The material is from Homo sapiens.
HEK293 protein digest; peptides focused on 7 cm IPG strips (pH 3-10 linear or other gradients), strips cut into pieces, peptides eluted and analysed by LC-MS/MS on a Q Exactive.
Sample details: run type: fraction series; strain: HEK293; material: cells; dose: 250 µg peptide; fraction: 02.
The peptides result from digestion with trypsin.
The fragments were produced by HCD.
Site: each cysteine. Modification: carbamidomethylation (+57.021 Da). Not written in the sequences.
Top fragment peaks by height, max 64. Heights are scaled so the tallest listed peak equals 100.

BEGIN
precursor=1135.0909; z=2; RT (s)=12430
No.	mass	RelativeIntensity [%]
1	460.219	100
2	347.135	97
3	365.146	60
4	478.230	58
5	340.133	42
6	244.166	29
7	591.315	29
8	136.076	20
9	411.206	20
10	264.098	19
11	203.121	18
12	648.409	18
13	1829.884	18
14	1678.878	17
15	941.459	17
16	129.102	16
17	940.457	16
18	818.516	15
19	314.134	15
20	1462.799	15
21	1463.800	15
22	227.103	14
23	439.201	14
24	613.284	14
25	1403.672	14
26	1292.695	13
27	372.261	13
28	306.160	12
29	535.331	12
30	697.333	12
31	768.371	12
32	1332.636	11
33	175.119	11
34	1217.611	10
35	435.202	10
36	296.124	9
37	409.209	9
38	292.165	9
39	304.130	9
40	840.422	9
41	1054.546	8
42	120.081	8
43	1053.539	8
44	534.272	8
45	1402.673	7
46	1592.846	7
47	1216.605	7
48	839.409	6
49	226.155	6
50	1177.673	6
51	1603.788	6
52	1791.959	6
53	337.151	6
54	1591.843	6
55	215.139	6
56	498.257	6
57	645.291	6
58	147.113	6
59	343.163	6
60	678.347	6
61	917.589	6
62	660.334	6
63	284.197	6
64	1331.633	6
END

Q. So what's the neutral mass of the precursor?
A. Mass (neutral) 2268.167 Da, computed as (m/z − 1.00728) × 2.

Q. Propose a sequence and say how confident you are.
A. [Carbamyl]-GYTLLSEGIDEMVGIIYKPK, probability 99%

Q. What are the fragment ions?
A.
129.10 y_1-H2O
136.08 imm. Y
147.11 y_1
215.14 int(TL)
226.16 y_2-H2O
244.17 y_2
264.10 b_2
284.20 int(GII)
292.17 int(YK)
337.15 a_3
347.14 b_3-H2O
365.15 b_3
372.26 y_3
460.22 b_4-H2O
478.23 b_4
591.32 b_5
648.41 y_5
660.33 b_6-H2O
678.35 b_6
818.52 y_7
917.59 y_8
1177.67 y_10
1292.70 y_11
1462.80 y_13
1463.80 y_13 13C
1591.84 y_14
1592.85 y_14 13C
1678.88 y_15
1791.96 y_16

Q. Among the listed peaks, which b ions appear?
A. b2, b3, b4, b5 and b6.

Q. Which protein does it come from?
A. U5 small nuclear ribonucleoprotein 200 kDa helicase (SNRNP200, O75643), residues 86 to 105.